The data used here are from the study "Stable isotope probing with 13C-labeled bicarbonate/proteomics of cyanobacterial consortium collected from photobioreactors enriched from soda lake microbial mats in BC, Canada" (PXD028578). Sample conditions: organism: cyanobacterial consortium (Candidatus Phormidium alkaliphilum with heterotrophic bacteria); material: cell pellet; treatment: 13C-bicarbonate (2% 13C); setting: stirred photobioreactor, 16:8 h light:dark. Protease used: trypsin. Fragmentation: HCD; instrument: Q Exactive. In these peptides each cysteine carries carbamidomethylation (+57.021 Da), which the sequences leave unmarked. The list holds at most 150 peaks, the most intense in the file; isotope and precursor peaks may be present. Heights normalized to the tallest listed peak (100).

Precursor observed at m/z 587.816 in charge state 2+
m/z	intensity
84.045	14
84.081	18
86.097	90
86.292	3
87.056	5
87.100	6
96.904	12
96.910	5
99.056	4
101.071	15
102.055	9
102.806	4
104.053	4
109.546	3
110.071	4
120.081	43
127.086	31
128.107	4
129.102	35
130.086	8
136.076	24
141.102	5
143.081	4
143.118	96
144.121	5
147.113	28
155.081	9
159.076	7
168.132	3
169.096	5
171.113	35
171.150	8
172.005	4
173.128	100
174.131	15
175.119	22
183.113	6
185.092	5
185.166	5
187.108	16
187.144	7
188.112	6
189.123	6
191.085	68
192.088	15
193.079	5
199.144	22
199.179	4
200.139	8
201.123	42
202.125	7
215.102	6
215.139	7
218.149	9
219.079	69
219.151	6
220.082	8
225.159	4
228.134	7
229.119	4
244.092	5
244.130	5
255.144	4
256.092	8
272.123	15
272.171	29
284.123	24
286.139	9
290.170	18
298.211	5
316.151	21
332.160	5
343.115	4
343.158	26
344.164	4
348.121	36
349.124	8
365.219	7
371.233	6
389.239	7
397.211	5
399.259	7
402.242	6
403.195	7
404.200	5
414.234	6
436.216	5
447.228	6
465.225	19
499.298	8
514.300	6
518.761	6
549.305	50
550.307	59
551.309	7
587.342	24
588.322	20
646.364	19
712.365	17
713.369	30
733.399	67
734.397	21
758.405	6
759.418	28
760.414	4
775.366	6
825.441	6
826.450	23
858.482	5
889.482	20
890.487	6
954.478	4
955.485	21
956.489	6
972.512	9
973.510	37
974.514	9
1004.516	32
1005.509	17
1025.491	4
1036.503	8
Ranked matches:
1. AVDGVSFQVPR: 99%
Mods: none
Elemental formula: C52H83N15O16
Explained intensity: 26%
Bond coverage: 9 of 10
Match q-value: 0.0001
Observed mass: 1173.617 Da
Matched peaks: [(143.118, "a2+"), (733.399, "y6+"), (120.081, "Imm-F"), (171.113, "b2+"), (1004.516, "y9+"), (272.171, "y2+"), (343.158, "b4+"), (175.119, "y1+"), (734.397, "y6+ iso1"), (889.482, "y8+"), (646.364, "y5+"), (272.123, "internal VDG"), (101.071, "Imm-Q"), (84.045, "Imm-Q-NH3"), (286.139, "b3+"), (499.298, "y4+"), (371.233, "y3+"), (890.487, "y8+ iso1"), (244.130, "internal GVS"), (144.121, "a2+ iso1"), (255.144, "y2-NH3+"), (344.164, "b4+ iso1")]
Probably co-isolated: M(+15.99)AELYPSFAK/2 at m/z 586.79, with y1+ 147.113, y2+ 218.149, b2+ 219.079, b3+ 348.121, y3+ 365.219, y5+ 549.305, y6+ 712.365